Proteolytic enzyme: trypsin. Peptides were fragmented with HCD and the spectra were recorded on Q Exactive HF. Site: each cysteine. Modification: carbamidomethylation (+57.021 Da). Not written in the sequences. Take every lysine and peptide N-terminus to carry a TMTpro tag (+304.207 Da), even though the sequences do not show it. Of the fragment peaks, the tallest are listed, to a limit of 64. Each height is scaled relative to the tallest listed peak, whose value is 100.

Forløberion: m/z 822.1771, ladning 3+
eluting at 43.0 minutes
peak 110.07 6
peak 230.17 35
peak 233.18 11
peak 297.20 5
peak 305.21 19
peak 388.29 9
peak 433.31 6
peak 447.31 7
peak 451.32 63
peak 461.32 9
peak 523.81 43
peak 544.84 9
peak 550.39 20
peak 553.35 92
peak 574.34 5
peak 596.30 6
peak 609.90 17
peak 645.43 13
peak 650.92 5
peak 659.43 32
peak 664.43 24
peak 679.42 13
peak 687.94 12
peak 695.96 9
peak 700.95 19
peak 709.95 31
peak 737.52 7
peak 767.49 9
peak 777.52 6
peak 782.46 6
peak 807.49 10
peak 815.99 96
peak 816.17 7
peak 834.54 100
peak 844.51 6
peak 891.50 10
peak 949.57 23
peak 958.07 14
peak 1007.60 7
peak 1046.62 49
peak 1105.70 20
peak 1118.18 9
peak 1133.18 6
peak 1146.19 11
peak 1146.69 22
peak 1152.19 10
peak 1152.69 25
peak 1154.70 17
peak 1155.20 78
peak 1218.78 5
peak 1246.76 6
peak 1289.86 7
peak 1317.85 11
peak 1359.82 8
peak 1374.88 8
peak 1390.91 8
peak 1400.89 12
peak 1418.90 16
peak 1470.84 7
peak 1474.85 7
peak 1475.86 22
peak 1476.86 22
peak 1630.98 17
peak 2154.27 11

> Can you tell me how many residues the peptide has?
It contains 14 residues.

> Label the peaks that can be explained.
451.32: y1, 550.39: y2, 664.43: y3, 777.52: y4, 834.54: y5, 949.57: y6, 1046.62: y7, 523.81: y7^2, 574.34: y8^2, 1359.82: y10, 1474.85: y11, 461.32: b1, 447.31: b2^2, 1105.70: b4, 553.35: b4^2, 1218.78: b5, 609.90: b5^2, 1317.85: b6, 659.43: b6^2, 1418.90: b7, 709.95: b7^2, 1630.98: b9, 815.99: b9^2, 844.51: b10^2, 958.07: b12^2, 1007.60: b13^2, 544.84: b4-17^2, 650.92: b6-17^2, 1400.89: b7-18, 700.95: b7-18^2, 1289.86: a6, 1390.91: a7, 816.17: precursor-18^3, 596.30: int PN[Deamidated]GLNV, 305.21: cleaved tag

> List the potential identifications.
1. RKPDIVTPN[Deamidated]GLNVK, 99%

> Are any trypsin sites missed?
Number missed: 1, directly after R1.

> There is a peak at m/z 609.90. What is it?
For m/z 609.90, the assignment is b5^2: the first 5 residues (RKPDI), charge 2+.